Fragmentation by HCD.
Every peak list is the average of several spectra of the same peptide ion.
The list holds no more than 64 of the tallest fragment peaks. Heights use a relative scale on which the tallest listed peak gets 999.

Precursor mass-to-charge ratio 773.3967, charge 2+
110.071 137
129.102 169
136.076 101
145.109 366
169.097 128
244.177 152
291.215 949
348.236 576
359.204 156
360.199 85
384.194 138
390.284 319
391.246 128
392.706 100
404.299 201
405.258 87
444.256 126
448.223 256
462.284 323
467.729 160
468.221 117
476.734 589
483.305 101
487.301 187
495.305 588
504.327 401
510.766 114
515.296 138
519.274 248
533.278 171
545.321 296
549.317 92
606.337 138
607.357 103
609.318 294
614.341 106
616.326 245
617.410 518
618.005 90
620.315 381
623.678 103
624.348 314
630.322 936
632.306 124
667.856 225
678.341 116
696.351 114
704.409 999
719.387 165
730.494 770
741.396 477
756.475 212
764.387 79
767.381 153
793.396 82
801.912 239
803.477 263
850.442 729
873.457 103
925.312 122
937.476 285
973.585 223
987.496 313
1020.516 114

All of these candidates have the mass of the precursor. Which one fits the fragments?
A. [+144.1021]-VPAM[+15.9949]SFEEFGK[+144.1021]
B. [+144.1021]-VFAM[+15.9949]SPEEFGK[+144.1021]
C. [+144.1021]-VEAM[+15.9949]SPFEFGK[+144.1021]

(B)
b and y ions that find a matching peak: 7 for A, 12 for B and 7 for C.

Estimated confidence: very strong, 99%
Identified fragments:
mz,ion
145.11,whole tag
244.18,b1
291.22,y1
348.24,y2
391.25,b2
462.28,b3
495.31,y3
545.32,b4-CH4SO
606.34,y4-H2O
609.32,b4
624.35,y4
678.34,b5-H2O
696.35,b5
741.40,p-CH4SO 2+
764.39,p-H2O 2+
793.40,b6
850.44,y6
937.48,y7
987.50,b8-CH4SO
1020.52,y8-CH4SO